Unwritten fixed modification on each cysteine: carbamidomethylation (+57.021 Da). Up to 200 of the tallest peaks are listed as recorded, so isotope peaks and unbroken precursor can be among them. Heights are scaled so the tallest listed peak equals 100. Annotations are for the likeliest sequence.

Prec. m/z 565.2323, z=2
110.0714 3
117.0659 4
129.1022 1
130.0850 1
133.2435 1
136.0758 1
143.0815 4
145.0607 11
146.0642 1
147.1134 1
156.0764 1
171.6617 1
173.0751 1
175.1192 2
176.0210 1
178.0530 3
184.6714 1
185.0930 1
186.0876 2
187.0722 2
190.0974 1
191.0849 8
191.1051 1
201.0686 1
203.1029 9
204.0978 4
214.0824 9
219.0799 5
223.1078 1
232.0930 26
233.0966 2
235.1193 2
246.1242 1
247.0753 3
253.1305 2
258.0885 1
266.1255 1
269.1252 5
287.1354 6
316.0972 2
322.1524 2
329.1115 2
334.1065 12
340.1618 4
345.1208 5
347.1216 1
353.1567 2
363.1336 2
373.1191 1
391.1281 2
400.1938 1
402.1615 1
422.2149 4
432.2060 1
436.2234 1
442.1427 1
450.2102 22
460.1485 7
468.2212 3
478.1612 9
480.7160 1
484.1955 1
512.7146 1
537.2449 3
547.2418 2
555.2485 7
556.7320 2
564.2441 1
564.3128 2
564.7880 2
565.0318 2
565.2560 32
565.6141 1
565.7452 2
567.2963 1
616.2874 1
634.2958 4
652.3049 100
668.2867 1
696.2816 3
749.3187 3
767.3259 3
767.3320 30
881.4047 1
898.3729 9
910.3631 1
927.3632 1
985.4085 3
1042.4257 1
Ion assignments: 203.1029 y2, 340.1618 y3, 468.2212 y5, 555.2485 y6, 652.3049 y7, 767.3320 y8, 898.3729 y9, 985.4085 y10, 1042.4257 y11, 145.0607 b2, 232.0930 b3, 363.1336 b4, 478.1612 b5, 927.3632 b10, 512.7146 b11++, 185.0930 y2-H2O, 322.1524 y3-H2O, 450.2102 y5-H2O, 537.2449 y6-H2O, 269.1252 y6-H2O++, 634.2958 y7-H2O, 749.3187 y8-H2O, 214.0824 b3-H2O, 345.1208 b4-H2O, 460.1485 b5-H2O, 117.0659 a2, 204.0978 a3, 191.0849 int SM-CO, 201.0686 int SM-H2O, 219.0799 int SM, 235.1193 int HP, 247.0753 int MD, 266.1255 int GAH, 316.0972 int SMD-H2O, 334.1065 int SMD, 353.1567 int SGAH, 391.1281 int GSMD, 110.0714 Imm-H, 146.0642 b2 isotope, 233.0966 b3 isotope
Best candidate: SGSMDPSGAHPS (prob. 0.99)
Mods: none
Molecular formula: C44H68N14O19S
Calculated mass: 1128.4506 Da
Intensity explained: 77%
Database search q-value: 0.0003
Protein match: KH domain-containing, RNA-binding, signal transduction-associated protein 1 (KHDRBS1, Q07666)
Protein positions: 18-29
Termini: one end was not made by the enzyme
Residues the ladder does not order: G8-A9

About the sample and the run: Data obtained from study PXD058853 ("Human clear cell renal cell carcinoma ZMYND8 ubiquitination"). In terms of species, the sample is from Homo sapiens. The sample: strain: HEK293T; material: cell lysate immunoprecipitate; genotype: overexpression of tagged ZMYND8, ubiquitin and SPOP. Digestion: trypsin. Acquired on LTQ Orbitrap Elite. Processing: isotope clusters collapsed and converted to charge 1; other peaks left as measured.